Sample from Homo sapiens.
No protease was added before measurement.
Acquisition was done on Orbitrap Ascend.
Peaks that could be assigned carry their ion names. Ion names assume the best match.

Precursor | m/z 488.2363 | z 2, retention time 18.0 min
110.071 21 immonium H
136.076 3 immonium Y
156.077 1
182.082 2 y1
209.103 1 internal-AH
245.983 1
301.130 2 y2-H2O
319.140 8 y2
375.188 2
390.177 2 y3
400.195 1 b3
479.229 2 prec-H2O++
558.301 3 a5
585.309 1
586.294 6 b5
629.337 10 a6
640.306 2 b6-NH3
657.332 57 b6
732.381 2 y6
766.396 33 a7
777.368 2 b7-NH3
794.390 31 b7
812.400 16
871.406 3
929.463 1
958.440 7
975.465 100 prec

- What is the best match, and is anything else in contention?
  {"NERSVAHY": "confident, 99%"}

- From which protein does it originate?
  Sesquipedalian-2 (PHETA2, Q6ICB4), residues 4 to 11.